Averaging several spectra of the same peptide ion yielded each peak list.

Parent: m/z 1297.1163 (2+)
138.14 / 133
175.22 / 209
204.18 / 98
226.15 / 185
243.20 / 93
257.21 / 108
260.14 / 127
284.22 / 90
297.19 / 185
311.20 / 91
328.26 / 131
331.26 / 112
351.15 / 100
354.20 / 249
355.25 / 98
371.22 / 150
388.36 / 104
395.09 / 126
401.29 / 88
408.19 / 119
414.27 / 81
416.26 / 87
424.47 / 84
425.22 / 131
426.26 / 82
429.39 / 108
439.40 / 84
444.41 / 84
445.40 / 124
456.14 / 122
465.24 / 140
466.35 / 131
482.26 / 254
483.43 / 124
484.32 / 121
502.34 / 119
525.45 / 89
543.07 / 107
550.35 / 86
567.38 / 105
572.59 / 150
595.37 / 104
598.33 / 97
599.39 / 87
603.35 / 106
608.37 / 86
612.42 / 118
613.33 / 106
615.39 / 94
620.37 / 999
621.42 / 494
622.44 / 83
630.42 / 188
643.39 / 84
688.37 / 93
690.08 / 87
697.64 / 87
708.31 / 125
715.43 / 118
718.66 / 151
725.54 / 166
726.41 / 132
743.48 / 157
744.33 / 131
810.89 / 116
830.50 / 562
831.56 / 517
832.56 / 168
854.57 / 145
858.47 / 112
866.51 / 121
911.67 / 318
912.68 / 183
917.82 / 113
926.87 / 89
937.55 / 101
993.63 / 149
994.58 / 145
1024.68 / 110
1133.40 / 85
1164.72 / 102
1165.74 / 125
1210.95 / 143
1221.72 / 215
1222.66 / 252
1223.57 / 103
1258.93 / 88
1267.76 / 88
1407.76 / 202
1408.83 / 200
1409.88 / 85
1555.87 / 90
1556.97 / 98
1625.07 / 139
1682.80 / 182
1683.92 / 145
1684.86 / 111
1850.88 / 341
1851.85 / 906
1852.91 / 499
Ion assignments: 175.22 y(1) +R | 466.35 y(4) +SGF | 620.37 y(6) +PG | 830.50 y(8) +PL | 993.63 y(9) +Y | 1164.72 y(11) +GN | 1221.72 y(12) +G | 1407.76 y(14) +GE | 1682.80 y(17) +GAF | 1850.88 y(19) +PA | 260.14 b(2) +MQ | 388.36 b(3) +Q | 445.40 b(4) +G | 630.42 b(7) +AGG | 743.48 b(8) +L | 911.67 b(10) +PA | 603.35 y(6)-NH3 | 243.20 b(2)-NH3 | 371.22 b(3)-NH3 | 612.42 b(7)-H2O | 715.43 a(8) or y(7)-H2O | 621.42 y(6) M+1 | 912.68 b(10) M+1 | 1408.83 y(14) M+1 | 1683.92 y(17) M+1
First choice: MQQGAGGLPAGAFGEGGNYPLPGSGFR (99%)
Mods: none; Formula: C114H169N33O35S; Intensity explained: 36%

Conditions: Sample source (organism): Zea mays. The peptide ions were fragmented by HCD. MS2 resolution: low (0.5 m/z tolerance).